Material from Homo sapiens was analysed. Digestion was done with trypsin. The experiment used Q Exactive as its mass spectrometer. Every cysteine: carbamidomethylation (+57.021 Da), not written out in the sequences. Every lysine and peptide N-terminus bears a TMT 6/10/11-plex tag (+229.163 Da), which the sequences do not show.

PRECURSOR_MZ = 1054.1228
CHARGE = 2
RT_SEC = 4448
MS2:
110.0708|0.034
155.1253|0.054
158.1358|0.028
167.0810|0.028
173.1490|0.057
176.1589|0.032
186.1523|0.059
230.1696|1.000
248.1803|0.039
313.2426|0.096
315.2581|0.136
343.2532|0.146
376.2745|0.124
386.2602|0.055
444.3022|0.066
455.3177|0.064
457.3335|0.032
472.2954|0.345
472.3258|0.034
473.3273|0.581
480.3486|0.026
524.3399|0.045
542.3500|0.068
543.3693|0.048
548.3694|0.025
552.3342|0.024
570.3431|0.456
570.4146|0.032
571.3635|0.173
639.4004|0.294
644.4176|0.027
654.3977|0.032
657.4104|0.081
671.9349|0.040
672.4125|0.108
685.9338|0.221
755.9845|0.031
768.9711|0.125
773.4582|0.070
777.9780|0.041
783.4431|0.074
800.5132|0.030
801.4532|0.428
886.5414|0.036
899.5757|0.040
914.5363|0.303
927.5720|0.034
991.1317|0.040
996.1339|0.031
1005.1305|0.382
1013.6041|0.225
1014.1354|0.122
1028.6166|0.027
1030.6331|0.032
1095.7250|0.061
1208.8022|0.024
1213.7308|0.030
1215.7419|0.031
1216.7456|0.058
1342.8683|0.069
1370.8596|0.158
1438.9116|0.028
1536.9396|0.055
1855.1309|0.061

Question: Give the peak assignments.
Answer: 376.2745 y1 +K; 473.3273 y2 +P; 343.2532 b1 +L; 472.2954 b2 +E; 571.3635 b3 +V; 672.4125 b4 +T; 801.4532 b5 +E; 914.5363 b6 +I; 1013.6041 b7 +V; 1370.8596 b8 +K; 685.9338 b8++; 455.3177 y2-H2O; 542.3500 y3-H3PO4; 639.4004 y4-H3PO4; 1095.7250 y6-H3PO4; 548.3694 y6-H3PO4++; 1208.8022 y7-H3PO4; 1438.9116 y9-H3PO4; 654.3977 b4-H2O; 783.4431 b5-H2O; 1536.9396 b10-H3PO4; 768.9711 b10-H3PO4++; 315.2581 a1; 444.3022 a2; 543.3693 a3; 644.4176 a4; 773.4582 a5; 886.5414 a6; 1342.8683 a8; 1005.1305 precursor-H3PO4++; 457.3335 internal VK; 570.4146 internal IVK; 230.1696 whole tag

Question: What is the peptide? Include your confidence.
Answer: {"LEVTEIVKPS(+79.97)PK": 0.99}

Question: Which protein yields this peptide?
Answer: E3 ubiquitin-protein ligase RBBP6 (RBBP6, Q7Z6E9), residues 1170 to 1181.